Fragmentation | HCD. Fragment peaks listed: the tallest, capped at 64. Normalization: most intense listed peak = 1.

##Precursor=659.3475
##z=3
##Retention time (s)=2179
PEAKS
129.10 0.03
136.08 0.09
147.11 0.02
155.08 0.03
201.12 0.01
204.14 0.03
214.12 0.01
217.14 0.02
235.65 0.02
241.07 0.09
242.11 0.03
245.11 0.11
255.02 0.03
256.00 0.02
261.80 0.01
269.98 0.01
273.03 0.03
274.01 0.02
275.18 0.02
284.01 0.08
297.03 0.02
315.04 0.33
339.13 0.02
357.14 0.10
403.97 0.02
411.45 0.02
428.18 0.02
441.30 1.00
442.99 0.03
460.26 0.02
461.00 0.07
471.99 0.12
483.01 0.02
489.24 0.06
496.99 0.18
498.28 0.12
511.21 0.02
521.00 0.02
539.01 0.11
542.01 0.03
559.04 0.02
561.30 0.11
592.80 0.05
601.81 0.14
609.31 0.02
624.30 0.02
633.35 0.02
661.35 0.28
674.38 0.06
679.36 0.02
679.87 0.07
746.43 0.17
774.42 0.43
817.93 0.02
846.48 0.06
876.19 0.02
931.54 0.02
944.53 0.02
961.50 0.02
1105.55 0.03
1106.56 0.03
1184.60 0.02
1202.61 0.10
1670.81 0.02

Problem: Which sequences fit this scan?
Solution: RQNVYIPGSN[Deamidated]ATLTNAAGK
Assignment confidence: 0.99

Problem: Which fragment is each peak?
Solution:
ion	m/z
b6	774.42
b5	661.35
a6	746.43
y13 2+	601.81
b4	498.28
y6	561.30
y13	1202.61
internal PGSN[Deamidated]	357.14
immonium Y	136.08
y9	846.48
y7	674.38
y13-H2O 2+	592.80
y1-H2O	129.10
y2	204.14
internal PGS	242.11
y12 isotope	1106.56
y12	1105.55
a5	633.35
y1	147.11
y10	961.50
internal PGSN[Deamidated]A	428.18
y5	460.26
y13-H2O	1184.60
y3	275.18

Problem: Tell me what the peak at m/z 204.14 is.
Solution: mz=204.14; ion=y2; description=the last 2 residues (GK), charge 1+

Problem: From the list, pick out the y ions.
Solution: y1, y2, y3, y5, y6, y7, y9, y10, y12 and y13.